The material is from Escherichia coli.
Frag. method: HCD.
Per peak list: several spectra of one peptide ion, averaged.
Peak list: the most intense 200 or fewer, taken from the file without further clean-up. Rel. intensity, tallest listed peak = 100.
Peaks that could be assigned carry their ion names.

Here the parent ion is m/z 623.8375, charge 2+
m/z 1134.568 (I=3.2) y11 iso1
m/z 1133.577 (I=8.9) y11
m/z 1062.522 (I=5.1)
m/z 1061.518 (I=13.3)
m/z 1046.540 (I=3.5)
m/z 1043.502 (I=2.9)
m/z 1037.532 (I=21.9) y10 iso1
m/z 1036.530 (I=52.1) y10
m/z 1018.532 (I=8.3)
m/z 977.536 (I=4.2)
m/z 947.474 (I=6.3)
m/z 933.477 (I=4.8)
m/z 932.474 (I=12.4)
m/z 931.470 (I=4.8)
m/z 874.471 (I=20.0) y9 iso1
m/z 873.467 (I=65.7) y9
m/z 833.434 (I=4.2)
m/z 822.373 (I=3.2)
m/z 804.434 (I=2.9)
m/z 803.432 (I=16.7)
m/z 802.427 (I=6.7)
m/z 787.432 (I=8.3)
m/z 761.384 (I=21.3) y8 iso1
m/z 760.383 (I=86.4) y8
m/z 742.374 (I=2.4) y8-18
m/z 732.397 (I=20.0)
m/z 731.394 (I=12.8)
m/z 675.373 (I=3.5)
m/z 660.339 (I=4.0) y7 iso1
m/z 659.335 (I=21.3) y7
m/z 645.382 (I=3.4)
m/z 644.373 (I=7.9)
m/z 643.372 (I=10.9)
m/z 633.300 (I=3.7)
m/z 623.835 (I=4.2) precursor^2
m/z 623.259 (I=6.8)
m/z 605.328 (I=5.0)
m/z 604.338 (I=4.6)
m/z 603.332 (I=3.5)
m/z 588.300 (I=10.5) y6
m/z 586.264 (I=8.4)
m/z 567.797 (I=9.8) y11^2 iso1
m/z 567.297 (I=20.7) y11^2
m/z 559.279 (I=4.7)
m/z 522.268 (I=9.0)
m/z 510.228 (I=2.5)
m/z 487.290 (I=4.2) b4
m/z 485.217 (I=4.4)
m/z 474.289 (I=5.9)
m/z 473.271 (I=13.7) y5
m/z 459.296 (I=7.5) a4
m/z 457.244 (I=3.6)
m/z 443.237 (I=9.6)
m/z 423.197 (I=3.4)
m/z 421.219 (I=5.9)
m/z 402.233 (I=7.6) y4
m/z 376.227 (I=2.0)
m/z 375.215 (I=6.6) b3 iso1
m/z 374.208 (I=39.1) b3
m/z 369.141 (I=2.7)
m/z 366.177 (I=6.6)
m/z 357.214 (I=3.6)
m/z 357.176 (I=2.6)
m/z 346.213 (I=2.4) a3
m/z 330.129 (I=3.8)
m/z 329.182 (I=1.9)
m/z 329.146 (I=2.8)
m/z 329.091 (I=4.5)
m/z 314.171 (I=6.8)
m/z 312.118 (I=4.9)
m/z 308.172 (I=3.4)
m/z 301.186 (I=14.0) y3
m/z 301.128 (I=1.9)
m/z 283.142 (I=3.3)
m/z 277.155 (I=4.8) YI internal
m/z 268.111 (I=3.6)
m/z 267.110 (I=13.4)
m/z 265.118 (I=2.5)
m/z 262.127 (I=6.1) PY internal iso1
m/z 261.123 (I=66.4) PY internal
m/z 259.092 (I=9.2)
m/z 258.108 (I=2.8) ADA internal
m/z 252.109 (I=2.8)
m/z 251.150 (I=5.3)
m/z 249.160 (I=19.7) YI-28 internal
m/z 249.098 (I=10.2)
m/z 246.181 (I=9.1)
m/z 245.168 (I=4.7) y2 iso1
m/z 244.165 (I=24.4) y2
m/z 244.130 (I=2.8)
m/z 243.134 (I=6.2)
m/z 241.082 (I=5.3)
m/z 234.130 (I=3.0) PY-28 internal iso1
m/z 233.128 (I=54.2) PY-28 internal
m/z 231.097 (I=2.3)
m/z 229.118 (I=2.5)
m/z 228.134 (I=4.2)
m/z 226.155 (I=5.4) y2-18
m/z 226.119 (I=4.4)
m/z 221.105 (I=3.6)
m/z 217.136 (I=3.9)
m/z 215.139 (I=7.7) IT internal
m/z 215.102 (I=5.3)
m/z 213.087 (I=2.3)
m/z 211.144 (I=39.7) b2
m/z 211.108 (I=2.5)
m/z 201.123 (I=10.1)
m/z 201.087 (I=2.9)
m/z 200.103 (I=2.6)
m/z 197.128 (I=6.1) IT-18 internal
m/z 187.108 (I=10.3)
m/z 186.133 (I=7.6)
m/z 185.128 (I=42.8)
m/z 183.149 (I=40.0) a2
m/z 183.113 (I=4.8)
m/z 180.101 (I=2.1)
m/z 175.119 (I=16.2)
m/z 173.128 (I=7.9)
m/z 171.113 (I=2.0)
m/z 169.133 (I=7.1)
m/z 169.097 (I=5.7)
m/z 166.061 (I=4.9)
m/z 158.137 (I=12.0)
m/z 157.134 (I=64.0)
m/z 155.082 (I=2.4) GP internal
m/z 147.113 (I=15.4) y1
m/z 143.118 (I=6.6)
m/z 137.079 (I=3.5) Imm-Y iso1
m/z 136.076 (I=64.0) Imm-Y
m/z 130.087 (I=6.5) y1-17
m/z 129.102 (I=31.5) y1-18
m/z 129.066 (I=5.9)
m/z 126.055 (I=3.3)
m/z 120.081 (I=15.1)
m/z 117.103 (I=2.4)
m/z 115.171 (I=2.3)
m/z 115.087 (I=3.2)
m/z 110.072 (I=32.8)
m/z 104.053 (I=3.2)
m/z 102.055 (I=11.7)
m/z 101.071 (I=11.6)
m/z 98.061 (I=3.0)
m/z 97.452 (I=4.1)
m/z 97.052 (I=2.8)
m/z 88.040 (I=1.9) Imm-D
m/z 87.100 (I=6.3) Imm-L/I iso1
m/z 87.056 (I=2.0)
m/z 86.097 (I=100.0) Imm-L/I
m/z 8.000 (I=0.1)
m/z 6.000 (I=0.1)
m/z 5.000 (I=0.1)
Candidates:
  LPYITADATGPK (very high)
Mods: none
Molecular formula: C57H91N13O18
Explained intensity: 57%
Cleavages seen: 11 of 11
Organism: Escherichia coli
Residues the ladder does not order: none